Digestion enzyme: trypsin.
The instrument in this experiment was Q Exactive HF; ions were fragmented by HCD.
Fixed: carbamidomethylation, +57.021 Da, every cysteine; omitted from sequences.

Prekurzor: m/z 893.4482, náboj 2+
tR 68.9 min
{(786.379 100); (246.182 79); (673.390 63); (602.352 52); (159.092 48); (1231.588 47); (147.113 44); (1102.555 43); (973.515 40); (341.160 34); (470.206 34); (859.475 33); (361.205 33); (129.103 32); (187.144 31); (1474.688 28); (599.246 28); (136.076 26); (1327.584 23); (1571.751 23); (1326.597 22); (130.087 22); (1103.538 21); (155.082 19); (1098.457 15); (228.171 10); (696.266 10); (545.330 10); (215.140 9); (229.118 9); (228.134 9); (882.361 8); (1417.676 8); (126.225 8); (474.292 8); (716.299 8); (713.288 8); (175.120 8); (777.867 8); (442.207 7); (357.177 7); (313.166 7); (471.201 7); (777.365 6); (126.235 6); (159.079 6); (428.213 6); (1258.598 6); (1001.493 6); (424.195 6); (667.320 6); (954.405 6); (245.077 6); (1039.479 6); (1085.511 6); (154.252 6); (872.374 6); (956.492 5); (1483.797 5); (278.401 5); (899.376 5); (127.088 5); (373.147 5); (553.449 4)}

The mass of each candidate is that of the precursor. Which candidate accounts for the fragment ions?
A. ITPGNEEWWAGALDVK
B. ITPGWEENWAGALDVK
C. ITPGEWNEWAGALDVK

Choose B, ITPGWEENWAGALDVK. Series b and y, matched ions: 13 for A, 16 for B and 14 for C.

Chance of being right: 99%
Fragment annotation: {"127.088": "PG-28 internal", "129.103": "y1-18", "130.087": "y1-17", "147.113": "y1", "155.082": "PG internal", "159.092": "Imm-W", "187.144": "a2", "215.140": "b2", "228.171": "y2-18", "229.118": "LD internal", "246.182": "y2", "341.160": "PGW internal", "357.177": "GALD internal", "361.205": "y3", "442.207": "TPGW internal", "470.206": "PGWE internal", "474.292": "y4", "545.330": "y5", "599.246": "PGWEE internal", "602.352": "y6", "673.390": "y7", "713.288": "PGWEEN internal", "777.867": "y14-17^2+", "786.379": "y14^2+", "859.475": "y8", "956.492": "y9-17", "973.515": "y9", "1102.555": "y10", "1231.588": "y11", "1417.676": "y12", "1474.688": "y13", "1571.751": "y14"}